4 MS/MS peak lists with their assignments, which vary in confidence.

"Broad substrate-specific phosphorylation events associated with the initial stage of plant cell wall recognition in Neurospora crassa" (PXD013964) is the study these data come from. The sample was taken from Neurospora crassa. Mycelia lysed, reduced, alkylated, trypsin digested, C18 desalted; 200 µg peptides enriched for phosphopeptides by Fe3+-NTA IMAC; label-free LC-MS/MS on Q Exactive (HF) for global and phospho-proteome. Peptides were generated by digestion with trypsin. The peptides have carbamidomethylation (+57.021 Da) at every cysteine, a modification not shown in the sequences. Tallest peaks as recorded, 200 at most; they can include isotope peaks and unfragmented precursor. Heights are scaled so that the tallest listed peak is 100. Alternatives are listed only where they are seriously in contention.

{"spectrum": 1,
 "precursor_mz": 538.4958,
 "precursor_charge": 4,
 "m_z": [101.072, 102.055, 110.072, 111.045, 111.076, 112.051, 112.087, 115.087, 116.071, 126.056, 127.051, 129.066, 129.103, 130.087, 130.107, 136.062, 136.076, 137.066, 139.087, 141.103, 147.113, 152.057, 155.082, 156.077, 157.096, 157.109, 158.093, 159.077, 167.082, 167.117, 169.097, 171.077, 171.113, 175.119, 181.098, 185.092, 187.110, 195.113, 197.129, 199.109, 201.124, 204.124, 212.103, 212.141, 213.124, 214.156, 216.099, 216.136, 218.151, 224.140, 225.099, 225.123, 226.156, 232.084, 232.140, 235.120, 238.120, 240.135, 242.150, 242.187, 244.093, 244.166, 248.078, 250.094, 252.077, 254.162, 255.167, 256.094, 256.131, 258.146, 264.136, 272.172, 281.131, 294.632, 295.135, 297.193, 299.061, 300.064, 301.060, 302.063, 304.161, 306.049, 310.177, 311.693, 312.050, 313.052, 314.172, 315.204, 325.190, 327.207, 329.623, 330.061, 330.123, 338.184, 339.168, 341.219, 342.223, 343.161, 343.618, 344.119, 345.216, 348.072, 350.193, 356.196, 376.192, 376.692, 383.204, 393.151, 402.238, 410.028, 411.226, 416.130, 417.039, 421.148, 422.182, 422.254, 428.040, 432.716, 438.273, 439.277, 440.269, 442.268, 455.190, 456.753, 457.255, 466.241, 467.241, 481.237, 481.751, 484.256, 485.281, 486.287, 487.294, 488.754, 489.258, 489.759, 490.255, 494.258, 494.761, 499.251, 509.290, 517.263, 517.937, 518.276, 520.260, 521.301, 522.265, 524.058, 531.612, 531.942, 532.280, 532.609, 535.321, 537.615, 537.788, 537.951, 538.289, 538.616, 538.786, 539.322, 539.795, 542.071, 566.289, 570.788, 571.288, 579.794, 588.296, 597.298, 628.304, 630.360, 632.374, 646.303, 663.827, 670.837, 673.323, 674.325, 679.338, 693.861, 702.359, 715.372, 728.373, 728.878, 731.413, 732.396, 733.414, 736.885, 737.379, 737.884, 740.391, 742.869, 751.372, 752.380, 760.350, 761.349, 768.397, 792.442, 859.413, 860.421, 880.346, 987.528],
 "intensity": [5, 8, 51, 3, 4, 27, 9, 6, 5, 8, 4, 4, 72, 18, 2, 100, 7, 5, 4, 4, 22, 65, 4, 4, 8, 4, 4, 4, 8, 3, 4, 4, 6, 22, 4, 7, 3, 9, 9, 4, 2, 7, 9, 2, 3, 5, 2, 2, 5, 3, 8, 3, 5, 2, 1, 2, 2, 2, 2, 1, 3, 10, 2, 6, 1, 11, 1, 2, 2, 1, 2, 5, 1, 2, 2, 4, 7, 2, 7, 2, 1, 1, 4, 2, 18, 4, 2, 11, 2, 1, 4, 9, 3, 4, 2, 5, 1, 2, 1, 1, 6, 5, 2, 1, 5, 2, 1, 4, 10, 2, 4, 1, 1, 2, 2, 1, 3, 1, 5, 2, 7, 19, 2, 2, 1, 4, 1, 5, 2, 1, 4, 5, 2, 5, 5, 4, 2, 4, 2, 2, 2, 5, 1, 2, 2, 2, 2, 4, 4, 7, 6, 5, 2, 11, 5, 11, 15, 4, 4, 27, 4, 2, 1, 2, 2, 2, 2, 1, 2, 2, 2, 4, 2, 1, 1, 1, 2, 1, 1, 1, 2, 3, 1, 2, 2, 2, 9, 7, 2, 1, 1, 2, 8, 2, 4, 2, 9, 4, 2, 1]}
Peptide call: TS(+79.97)GEHSKEDIKVNEDSPAK
Estimated probability: 60%
Other contenders: TSGEHS(+79.97)KEDIKVNEDSPAK, probability 20%; T(+79.97)SGEHSKEDIKVNEDSPAK, probability 15%
The doubt is over which residue is modified.
Peak annotations (best match):
* 147.113 = y1
* 218.151 = y2
* 315.204 = y3
* 402.238 = y4
* 517.263 = y5
* 646.303 = y6
* 760.350 = y7
* 859.413 = y8
* 987.528 = y9
* 494.258 = y9 2+
* 736.885 = y13 2+
* 566.289 = y15 3+
* 628.304 = y17 3+
* 129.103 = y1-H2O
* 130.087 = y1-NH3
* 201.124 = y2-NH3
* 297.193 = y3-H2O
* 499.251 = y5-H2O
* 663.827 = y12-H2O 2+
* 728.373 = y13-NH3 2+
* 171.077 = b2-H3PO4
* 102.055 = imm. E
* 110.072 = imm. H
* 111.076 = imm. H iso1
* 130.107 = y1-H2O iso1
* 494.761 = y9 2+ iso1
* 761.349 = y7 iso1
* 860.421 = y8 iso1

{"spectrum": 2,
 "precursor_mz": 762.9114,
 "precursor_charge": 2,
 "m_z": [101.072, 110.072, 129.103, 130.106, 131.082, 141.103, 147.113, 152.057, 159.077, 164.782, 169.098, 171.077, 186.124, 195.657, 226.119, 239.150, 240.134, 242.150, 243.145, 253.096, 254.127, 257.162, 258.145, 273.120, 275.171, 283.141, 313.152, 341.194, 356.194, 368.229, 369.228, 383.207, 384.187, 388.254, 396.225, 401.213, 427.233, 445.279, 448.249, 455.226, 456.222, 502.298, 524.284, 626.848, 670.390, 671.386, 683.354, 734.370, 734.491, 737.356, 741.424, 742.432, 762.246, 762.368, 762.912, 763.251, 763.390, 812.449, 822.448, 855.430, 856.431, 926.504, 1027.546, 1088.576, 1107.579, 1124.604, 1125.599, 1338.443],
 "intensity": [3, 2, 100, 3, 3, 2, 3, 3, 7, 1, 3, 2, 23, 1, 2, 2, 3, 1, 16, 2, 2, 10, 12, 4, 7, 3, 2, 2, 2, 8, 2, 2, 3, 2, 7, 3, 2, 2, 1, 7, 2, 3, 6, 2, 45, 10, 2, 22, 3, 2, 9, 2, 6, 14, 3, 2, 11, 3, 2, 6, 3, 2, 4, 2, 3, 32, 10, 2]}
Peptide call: SAGGKPTNAAPAGGIQK
Estimated probability: 99%
Peak annotations:
* 147.113 = y1
* 275.171 = y2
* 388.254 = y3
* 445.279 = y4
* 502.298 = y5
* 670.390 = y7
* 741.424 = y8
* 812.449 = y9
* 926.504 = y10
* 1027.546 = y11
* 1124.604 = y12
* 626.848 = y13 2+
* 159.077 = b2
* 273.120 = b4
* 401.213 = b5
* 855.430 = b10
* 129.103 = y1-H2O
* 257.162 = y2-H2O
* 258.145 = y2-NH3
* 1107.579 = y12-NH3
* 383.207 = b5-H2O
* 384.187 = b5-NH3
* 131.082 = a2
* 762.912 = p 2+
* 226.119 = int PAG
* 240.134 = int AAP
* 243.145 = int GGK
* 283.141 = int PAGG
* 313.152 = int PTN
* 356.194 = int GGIQ
* 396.225 = int PAGGI
* 455.226 = int PTNAA
* 524.284 = int PAGGIQ
* 101.072 = imm. Q
* 130.106 = y1-H2O iso1
* 742.432 = y8 iso1
* 856.431 = b10 iso1
* 1125.599 = y12 iso1

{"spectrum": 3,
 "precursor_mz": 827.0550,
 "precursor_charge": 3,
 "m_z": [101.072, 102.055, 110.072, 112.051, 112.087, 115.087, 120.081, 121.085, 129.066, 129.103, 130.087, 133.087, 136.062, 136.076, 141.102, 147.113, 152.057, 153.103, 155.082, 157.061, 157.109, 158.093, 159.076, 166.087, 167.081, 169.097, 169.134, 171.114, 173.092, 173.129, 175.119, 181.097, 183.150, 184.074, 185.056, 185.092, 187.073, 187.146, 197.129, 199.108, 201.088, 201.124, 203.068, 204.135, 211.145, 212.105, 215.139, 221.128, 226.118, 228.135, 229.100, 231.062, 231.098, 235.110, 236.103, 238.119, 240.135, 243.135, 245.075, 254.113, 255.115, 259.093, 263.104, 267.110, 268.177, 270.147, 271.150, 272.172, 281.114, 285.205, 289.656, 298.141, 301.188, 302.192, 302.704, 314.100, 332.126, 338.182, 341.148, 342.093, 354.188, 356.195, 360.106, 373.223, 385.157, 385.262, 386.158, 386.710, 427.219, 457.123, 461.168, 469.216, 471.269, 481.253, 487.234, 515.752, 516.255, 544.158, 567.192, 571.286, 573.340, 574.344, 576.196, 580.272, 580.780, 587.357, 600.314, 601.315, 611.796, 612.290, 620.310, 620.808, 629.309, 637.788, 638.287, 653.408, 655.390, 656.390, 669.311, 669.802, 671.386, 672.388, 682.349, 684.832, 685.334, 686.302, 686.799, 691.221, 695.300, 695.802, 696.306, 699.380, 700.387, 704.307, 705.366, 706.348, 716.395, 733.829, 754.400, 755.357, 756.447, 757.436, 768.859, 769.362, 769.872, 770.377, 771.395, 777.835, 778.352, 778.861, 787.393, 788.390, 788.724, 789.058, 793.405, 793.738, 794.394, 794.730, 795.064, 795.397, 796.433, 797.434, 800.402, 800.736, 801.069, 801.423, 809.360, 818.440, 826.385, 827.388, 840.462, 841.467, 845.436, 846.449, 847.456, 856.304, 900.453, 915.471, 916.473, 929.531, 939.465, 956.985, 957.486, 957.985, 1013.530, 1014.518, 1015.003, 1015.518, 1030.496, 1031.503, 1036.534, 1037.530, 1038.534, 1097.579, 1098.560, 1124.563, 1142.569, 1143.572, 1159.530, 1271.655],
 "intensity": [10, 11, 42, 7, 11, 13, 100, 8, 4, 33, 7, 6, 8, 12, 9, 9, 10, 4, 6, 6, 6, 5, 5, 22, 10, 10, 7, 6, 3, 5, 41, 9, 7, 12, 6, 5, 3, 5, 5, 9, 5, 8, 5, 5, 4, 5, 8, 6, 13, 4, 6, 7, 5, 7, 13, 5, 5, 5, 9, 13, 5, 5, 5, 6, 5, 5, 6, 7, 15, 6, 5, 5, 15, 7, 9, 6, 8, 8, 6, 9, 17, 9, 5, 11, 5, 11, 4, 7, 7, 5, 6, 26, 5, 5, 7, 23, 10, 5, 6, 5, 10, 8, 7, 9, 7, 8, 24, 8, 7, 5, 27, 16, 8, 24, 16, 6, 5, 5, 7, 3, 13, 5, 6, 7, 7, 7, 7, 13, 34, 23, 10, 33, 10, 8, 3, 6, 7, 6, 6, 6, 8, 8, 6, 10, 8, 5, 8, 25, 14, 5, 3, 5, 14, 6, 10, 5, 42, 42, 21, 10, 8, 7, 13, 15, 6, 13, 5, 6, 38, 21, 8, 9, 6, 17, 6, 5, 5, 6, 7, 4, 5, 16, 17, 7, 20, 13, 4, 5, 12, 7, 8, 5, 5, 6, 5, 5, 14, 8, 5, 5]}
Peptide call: RNT(+79.97)DLRDSIADEPAEETLPTR
Estimated probability: 98%
Peak annotations:
* 175.119 = y1
* 373.223 = y3
* 587.357 = y5
* 716.395 = y6
* 845.436 = y7
* 916.473 = y8
* 1013.530 = y9
* 1142.569 = y10
* 956.985 = y17 2+
* 271.150 = b2
* 567.192 = b4
* 157.109 = y1-H2O
* 158.093 = y1-NH3
* 356.195 = y3-NH3
* 354.188 = b3-H3PO4
* 469.216 = b4-H3PO4
* 235.110 = b4-H3PO4 2+
* 332.126 = b5-NH3 2+
* 427.219 = b7-H3PO4 2+
* 620.310 = b11-H3PO4 2+
* 684.832 = b12-H3PO4 2+
* 794.394 = p-H3PO4 3+
* 298.141 = int EPA
* 102.055 = imm. E
* 112.087 = imm. R-NH3
* 620.808 = b11-H3PO4 2+ iso1
* 685.334 = b12-H3PO4 2+ iso1
* 794.730 = p-H3PO4 3+ iso1
* 795.064 = p-H3PO4 3+ iso2
* 795.397 = p-H3PO4 3+ iso3
* 957.486 = y17 2+ iso1
* 957.985 = y17 2+ iso2
* 1143.572 = y10 iso1

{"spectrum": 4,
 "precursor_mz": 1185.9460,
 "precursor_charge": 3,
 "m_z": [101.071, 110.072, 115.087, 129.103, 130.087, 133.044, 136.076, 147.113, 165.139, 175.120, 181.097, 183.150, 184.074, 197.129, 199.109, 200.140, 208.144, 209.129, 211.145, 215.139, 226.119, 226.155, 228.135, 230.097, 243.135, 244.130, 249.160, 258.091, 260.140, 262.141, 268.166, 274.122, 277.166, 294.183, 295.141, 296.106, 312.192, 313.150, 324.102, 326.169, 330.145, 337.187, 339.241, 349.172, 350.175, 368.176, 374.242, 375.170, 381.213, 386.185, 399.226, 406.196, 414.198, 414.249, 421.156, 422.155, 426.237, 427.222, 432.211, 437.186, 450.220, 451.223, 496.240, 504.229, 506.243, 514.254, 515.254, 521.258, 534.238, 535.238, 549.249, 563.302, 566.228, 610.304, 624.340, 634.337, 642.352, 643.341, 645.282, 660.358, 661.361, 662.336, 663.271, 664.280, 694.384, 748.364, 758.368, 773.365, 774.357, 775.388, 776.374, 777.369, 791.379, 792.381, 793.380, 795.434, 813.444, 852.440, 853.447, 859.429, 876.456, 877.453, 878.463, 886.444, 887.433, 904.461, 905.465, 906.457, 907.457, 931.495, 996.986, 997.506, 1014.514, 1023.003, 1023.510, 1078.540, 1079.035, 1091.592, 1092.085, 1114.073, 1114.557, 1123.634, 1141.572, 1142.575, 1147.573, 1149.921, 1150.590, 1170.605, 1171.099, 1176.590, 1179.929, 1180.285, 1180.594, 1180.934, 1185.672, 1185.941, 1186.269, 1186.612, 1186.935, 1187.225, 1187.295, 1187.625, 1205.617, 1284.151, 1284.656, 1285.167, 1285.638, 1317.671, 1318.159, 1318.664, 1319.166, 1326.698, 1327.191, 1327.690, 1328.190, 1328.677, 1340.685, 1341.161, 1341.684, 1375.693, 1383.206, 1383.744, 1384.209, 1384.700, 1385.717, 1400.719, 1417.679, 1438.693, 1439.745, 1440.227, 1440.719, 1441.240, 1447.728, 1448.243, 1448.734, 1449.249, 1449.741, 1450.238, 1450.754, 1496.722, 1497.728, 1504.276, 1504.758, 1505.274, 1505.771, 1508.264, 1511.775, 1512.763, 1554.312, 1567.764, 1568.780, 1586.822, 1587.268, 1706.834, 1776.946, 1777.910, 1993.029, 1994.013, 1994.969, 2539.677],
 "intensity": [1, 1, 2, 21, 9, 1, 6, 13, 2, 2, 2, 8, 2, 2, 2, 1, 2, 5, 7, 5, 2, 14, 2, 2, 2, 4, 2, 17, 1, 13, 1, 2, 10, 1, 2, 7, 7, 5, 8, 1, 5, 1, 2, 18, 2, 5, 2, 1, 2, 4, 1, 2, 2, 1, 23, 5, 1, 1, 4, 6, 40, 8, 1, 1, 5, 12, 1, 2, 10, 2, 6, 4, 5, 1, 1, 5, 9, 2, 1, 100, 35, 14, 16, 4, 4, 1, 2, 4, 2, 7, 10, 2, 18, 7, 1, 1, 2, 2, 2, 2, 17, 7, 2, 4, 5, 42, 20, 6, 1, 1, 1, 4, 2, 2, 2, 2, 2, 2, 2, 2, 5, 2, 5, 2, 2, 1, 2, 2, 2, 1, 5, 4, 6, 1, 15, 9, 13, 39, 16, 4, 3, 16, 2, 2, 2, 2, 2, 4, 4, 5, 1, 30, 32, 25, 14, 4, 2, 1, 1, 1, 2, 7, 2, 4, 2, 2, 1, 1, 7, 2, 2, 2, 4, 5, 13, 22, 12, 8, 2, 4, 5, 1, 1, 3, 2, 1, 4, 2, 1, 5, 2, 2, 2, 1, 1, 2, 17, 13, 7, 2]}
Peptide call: KPCYIEIPTNLAGATCVRPGPISAITDPITSDK
Estimated probability: 99%
Peak annotations:
* 147.113 = y1
* 262.141 = y2
* 349.172 = y3
* 450.220 = y4
* 563.302 = y5
* 660.358 = y6
* 775.388 = y7
* 1147.573 = y11
* 1511.775 = y15
* 1014.514 = y19 2+
* 1078.540 = y21 2+
* 1114.073 = y22 2+
* 1170.605 = y23 2+
* 1326.698 = y26 2+
* 1383.206 = y27 2+
* 1447.728 = y28 2+
* 1504.276 = y29 2+
* 226.155 = b2
* 386.185 = b3
* 549.249 = b4
* 662.336 = b5
* 791.379 = b6
* 904.461 = b7
* 1400.719 = b12
* 1023.003 = b18 2+
* 1284.151 = b24 2+
* 1340.685 = b25 2+
* 1448.734 = b27 2+
* 129.103 = y1-H2O
* 130.087 = y1-NH3
* 244.130 = y2-H2O
* 432.211 = y4-H2O
* 642.352 = y6-H2O
* 643.341 = y6-NH3
* 758.368 = y7-NH3
* 1317.671 = y26-H2O 2+
* 208.144 = b2-H2O
* 209.129 = b2-NH3
* 368.176 = b3-H2O
* 773.365 = b6-H2O
* 774.357 = b6-NH3
* 886.444 = b7-H2O
* 887.433 = b7-NH3
* 1439.745 = b13-H2O
* 1440.227 = b27-NH3 2+
* 521.258 = a4
* 634.337 = a5
* 1179.929 = p-H2O 3+
* 1180.285 = p-NH3 3+
* 1185.941 = p 3+
* 181.097 = int PT-H2O
* 183.150 = int IP-CO
* 197.129 = int IT-H2O
* 199.109 = int PT
* 200.140 = int NL-CO
* 211.145 = int IP
* 215.139 = int IT
* 228.135 = int NL
* 230.097 = int PC-CO
* 243.135 = int IE
* 258.091 = int PC
* 268.166 = int GPI
* 294.183 = int IPT-H2O
* 295.141 = int PTN-H2O
* 296.106 = int CY-CO
* 312.192 = int IPT
* 313.150 = int PTN
* 324.102 = int CY
* 326.169 = int DPI
* 399.226 = int PITS
* 406.196 = int YIE
* 421.156 = int PCY
* 426.237 = int IPTN
* 427.222 = int ITDP
* 437.186 = int CYI
* 514.254 = int PITSD
* 534.238 = int PCYI
* 566.228 = int CYIE
* 133.044 = imm. C(cam)
* 136.076 = imm. Y
* 350.175 = y3 iso1
* 422.155 = int PCY iso1
* 451.223 = y4 iso1
* 515.254 = int PITSD iso1
* 535.238 = int PCYI iso1
* 661.361 = y6 iso1
* 792.381 = b6 iso1
* 793.380 = b6 iso2
* 905.465 = b7 iso1
* 1023.510 = b18 2+ iso1
* 1079.035 = y21 2+ iso1
* 1171.099 = y23 2+ iso1
* 1186.269 = p 3+ iso1
* 1186.612 = p 3+ iso2
* 1284.656 = b24 2+ iso1
* 1285.167 = b24 2+ iso2
* 1327.191 = y26 2+ iso1
* 1327.690 = y26 2+ iso2
* 1328.190 = y26 2+ iso3
* 1440.719 = b27-NH3 2+ iso1